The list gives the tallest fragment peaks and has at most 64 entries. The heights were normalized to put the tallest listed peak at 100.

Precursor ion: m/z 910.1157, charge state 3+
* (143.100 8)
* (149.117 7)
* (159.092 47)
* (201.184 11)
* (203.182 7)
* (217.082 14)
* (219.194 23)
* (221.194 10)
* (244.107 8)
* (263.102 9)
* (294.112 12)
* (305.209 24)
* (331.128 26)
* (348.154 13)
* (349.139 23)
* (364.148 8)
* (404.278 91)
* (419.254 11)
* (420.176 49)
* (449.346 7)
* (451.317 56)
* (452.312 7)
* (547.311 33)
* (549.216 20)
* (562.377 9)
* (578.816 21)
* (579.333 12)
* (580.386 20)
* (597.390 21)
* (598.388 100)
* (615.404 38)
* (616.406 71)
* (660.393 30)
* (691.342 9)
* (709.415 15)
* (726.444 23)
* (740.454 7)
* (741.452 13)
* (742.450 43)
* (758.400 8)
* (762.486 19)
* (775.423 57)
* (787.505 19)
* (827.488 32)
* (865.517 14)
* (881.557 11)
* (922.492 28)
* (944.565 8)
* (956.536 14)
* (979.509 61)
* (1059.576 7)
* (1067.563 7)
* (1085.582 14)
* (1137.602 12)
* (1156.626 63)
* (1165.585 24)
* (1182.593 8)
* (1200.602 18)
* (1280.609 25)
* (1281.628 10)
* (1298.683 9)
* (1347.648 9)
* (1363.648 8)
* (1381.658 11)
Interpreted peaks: y1 +K(+304.21) (451.32), y2 +F (598.39), y3 +Q (726.44), y4 +T (827.49), y5 +E (956.54), y6 +E (1085.58), y7 +D (1200.60), y8 +F (1347.65), b1 +(+304.21)-N (419.25), b3 +GA (547.31), b4 +I (660.39), b5 +D (775.42), b6 +F (922.49), b7 +G (979.51), b8 +W (1165.59), b9 +D (1280.61), b10 +T (1381.66), y3-NH3 (709.42), y6-H2O (1067.56), y7-H2O (1182.59), b5-NH3 (758.40), b10-H2O (1363.65), a8 (1137.60), int DT (217.08), int GW (244.11), int DF (263.10), int DTF (364.15), imm W (159.09), cleaved tag (305.21)
Candidate: (+304.21)-NGAIDFGWDTFDEETQFK(+304.21)
P(correct): 0.99
Calculated monoisotopic mass: 2727.3278 Da; Backbone bonds with an ion: 16 of 17; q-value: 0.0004; Precursor neutral mass: 2727.325 Da

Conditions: The sample originates from Phaeodactylum tricornutum. Proteolysis was carried out with trypsin. Source instrument: LTQ Orbitrap Velos.